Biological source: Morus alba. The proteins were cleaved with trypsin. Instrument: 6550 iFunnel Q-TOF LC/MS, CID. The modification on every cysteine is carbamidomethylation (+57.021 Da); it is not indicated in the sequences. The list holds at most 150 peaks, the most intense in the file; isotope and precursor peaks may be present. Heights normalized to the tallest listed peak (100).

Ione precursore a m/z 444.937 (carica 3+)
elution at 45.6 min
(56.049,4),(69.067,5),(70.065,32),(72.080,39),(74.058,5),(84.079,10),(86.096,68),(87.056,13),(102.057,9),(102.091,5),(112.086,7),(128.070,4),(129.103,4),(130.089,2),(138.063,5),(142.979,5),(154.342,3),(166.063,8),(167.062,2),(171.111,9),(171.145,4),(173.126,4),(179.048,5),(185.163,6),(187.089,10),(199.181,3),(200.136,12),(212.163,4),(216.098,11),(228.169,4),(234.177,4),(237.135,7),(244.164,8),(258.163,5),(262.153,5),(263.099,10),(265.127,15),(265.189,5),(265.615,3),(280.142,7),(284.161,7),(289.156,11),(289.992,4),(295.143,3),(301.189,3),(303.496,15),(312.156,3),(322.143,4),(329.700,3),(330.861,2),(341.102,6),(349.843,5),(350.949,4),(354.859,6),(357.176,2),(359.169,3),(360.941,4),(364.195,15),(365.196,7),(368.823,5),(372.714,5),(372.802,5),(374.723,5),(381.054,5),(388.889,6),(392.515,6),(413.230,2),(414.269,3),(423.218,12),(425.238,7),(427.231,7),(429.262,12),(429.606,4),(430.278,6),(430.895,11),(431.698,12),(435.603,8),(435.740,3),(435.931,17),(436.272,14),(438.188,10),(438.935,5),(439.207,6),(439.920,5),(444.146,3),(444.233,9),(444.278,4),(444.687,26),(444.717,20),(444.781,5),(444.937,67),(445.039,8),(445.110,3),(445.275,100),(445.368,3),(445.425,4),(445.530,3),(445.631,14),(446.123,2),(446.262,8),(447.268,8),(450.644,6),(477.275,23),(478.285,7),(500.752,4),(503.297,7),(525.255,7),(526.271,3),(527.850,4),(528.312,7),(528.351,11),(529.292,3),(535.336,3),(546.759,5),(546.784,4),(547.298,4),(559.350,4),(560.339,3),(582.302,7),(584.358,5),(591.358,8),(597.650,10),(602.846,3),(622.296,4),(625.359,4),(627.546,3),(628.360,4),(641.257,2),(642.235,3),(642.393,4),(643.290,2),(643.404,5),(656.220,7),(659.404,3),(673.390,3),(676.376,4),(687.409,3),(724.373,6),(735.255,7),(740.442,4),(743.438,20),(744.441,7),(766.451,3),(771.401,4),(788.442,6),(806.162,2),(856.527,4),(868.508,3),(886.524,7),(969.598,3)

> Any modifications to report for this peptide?
Yes - formylation on the N-terminus.

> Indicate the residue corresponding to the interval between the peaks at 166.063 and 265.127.
The residue matching the gap of 99.064 is valine (V), residue mass 99.068.

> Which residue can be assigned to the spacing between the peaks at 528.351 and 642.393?
The gap amounts to 114.042; the matching residue is asparagine (N) at residue mass 114.043.

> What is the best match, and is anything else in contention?
(+27.99)-HVVLITNVKPGK - 0.85; anything else - 0.15

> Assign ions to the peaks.
imm(P): 70.065
imm(V): 72.080
imm(L/I): 86.096
imm(N): 87.056
y1-H2O: 129.103
a1: 138.063
b1: 166.063
a2: 237.135
b2: 265.127
y3-NH3: 284.161
y3: 301.189
b3: 364.195
b3+i: 365.196
p-H2O^3: 438.935
p^3: 444.937
p^3+i: 445.275
b4: 477.275
y5: 528.351
y6-NH3: 625.359
y6: 642.393
b6-H2O: 673.390
y7: 743.438
y7+i: 744.441
b7-NH3: 788.442
y8: 856.527
b8-H2O: 886.524
y9: 969.598

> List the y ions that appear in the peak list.
y3, y5, y6, y7, y8 and y9.

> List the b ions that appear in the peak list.
b1, b2, b3 and b4.